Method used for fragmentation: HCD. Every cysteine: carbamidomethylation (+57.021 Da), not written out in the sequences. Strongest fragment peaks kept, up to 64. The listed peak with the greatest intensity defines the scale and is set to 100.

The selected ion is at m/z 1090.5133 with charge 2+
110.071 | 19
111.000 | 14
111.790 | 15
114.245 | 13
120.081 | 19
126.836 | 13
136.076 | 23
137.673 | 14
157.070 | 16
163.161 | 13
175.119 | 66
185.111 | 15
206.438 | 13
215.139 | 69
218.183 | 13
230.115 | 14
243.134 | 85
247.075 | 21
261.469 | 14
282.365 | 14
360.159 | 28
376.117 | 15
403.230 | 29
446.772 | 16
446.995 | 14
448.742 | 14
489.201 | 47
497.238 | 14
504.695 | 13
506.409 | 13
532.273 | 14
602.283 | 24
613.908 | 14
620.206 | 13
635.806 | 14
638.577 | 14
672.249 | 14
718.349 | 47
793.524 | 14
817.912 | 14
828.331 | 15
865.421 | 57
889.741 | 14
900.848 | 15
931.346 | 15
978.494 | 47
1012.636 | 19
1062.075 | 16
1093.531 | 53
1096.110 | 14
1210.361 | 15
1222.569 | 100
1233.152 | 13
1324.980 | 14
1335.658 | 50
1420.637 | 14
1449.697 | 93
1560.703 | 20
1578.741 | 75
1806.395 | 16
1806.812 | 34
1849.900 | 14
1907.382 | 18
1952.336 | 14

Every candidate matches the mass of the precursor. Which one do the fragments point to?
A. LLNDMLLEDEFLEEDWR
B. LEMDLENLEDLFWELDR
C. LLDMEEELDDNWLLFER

B (LEMDLENLEDLFWELDR). Matches among the b and y ions: 1 for A, 14 for B and 4 for C.

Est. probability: 0.99
Peak identities: y1 175.119 | y3 403.230 | y4 532.273 | y5 718.349 | y6 865.421 | y7 978.494 | y8 1093.531 | y9 1222.569 | y10 1335.658 | y11 1449.697 | y12 1578.741 | b2 243.134 | b4 489.201 | b5 602.283 | a2 215.139 | internal MD 247.075 | internal MDL 360.159 | internal EMD 376.117 | immonium F 120.081